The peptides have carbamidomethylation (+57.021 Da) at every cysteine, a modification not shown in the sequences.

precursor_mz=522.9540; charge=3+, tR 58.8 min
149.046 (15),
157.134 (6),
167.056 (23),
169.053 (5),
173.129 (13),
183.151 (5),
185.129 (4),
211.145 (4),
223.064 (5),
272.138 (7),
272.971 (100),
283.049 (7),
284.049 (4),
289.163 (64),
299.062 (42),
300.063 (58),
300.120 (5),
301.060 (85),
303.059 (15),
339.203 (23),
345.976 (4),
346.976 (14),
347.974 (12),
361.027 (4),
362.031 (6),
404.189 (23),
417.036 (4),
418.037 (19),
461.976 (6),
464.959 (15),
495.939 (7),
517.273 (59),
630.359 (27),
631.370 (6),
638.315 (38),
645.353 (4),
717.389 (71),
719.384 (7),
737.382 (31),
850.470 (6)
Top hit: PIQPSDVLSLLDNR, probability 99%
Formula: C68H115N19O23 | Calculated monoisotopic mass: 1565.8413 Da | Precursor mass error: -0.7 ppm | Cleavages seen: 9 of 13 | Protein match: Sulfhydryl oxidase 2 (QSOX2, Q6ZRP7) | Position in protein: 193-206 | Taxon: Homo sapiens | Precursor neutral mass: 1565.840 Da | Residues whose order the peaks leave open: P1-I2, P4-D6, N13-R14
Peak assignments: 289.163 y2+, 404.189 y3+, 517.273 y4+, 630.359 y5+, 717.389 y6+, 211.145 b2+, 339.203 b3+, 638.315 b6+, 737.382 b7+, 850.470 b8+, 272.138 y2-NH3+, 183.151 a2+, 300.120 internal PSD

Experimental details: Sample organism: Homo sapiens. Fragmentation | HCD.